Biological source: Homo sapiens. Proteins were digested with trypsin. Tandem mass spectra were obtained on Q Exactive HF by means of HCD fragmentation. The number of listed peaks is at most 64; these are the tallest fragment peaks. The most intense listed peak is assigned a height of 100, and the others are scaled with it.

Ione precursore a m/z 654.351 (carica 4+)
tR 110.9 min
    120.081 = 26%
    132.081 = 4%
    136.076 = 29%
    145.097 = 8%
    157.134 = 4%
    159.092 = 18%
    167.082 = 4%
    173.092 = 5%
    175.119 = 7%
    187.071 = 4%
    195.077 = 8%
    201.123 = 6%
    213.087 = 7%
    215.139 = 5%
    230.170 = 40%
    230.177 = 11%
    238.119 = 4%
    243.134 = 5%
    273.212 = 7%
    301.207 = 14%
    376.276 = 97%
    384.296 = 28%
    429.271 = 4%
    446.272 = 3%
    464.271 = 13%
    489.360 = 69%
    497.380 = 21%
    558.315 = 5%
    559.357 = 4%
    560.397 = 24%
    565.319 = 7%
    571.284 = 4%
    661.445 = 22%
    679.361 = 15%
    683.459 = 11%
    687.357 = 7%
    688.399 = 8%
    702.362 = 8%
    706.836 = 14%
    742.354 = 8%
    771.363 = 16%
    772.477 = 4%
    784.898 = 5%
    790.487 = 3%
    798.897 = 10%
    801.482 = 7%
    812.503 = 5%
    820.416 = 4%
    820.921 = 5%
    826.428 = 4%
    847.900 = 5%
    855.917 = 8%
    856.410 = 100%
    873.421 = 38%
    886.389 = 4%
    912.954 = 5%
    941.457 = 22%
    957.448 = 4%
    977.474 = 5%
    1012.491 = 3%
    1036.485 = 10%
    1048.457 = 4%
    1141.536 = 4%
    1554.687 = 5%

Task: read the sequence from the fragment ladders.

Given a precursor m/z of 654.351 and a charge of 4+, the neutral mass equals 2613.375 Da.

Reading from the C-terminal end, the y series starts at water plus a proton (19.018):
y1 376.276: +357.258 = K(+229.16)
y2 489.360: +113.084 = L/I
y3 560.397: +71.037 = A
y4 661.445: +101.048 = T
y5 790.487: +129.042 = E
Step from the final y ion to the whole peptide (MH+): 1823.90 = a gap, left open

b ladder, read from the N-terminal end, beginning with a proton (1.007):
b1 301.207: +300.200 = A with the terminal +229.16
b2 464.271: +163.064 = Y
b3 565.319: +101.048 = T
b4 679.361: +114.042 = N
b5 826.428: +147.067 = F
b6 941.457: +115.029 = D
b7 1012.491: +71.034 = A
b8 1141.536: +129.045 = E

Joining the ladders at b 1141.536 and y 790.487: 683.37 = a gap, left open

So far the sequence reads [+229.1629]-AYTNFDAE{683.37}ETALK[+229.1629], with masses in place of the unread parts. L is written for L/I.

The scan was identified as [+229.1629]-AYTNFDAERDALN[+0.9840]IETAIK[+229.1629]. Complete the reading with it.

683.37 Da is RDALN[+0.9840]I, whose residues add up to 683.360.
Its calculated mass is 2613.369 Da, and the precursor gives 2613.375.

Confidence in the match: 0.98
Matched peaks:
- F immonium, 120.081
- Y immonium, 136.076
- int. TA-CO, 145.097
- int. TA, 173.092
- int. DA, 187.071
- int. IE-CO, 215.139
- cleaved tag, 230.170
- int. IE, 243.134
- a1, 273.212
- b1, 301.207
- y1, 376.276
- b2, 464.271
- y2, 489.360
- y3, 560.397
- b3, 565.319
- y4, 661.445
- b4, 679.361
- b10++, 706.836
- b11++, 742.354
- y5-H2O, 772.477
- y5, 790.487
- b12++, 798.897
- b5, 826.428
- b13-NH3++, 847.900
- b13++, 856.410
- b14++, 912.954
- b6, 941.457
- b15++, 977.474
- b7, 1012.491
- b8, 1141.536